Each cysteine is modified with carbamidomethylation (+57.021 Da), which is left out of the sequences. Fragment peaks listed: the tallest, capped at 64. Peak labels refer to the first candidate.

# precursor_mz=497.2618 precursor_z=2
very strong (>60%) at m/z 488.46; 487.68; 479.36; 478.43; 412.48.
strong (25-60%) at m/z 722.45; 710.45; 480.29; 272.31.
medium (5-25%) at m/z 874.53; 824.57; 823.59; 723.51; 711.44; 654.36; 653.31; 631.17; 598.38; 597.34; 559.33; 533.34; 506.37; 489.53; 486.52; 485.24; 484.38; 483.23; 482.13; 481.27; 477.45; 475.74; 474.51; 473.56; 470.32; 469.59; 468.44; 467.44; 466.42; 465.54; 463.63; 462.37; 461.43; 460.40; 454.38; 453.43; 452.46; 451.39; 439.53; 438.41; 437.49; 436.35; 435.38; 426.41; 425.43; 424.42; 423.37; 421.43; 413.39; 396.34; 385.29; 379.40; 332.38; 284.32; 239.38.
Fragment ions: 272.31 = y2; 435.38 = y3; 506.37 = y4; 653.31 = y5; 710.45 = y6; 823.59 = y7; 412.48 = y7++; 284.32 = b3; 559.33 = b6; 722.45 = b7; 470.32 = b5-H2O; 711.44 = y6 13C; 723.51 = b7 13C; 824.57 = y7 13C
Potential peptides:
  GILGM(+15.99)AYPR (confidence 0.99)
Modified residues: oxidation on M5
Molecular formula: C44H72N12O12S
Calculated monoisotopic mass: 992.5113 Da
Precursor error: -2.3 ppm
Share of listed intensity explained: 29%
Backbone bonds with an ion: 6 of 8
Precursor neutral mass: 992.509 Da
Peptide ends: one end was not made by the enzyme
Residues whose order the peaks leave open: G1-I2, P8-R9

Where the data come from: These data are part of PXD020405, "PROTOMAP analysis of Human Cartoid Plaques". The sample under study is from Homo sapiens. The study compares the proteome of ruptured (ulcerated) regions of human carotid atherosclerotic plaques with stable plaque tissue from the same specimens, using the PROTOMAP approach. Experimental condition: material: carotid atherosclerotic plaque tissue; clinical group: carotid atherosclerosis; method: SDS-PAGE in-gel tryptic digest, label-free LC-MS/MS; fraction: gel band 17. Digestion of the proteins employed trypsin. The fragmentation method was CID. Fragments were measured at unit resolution, so match them within 0.5 m/z.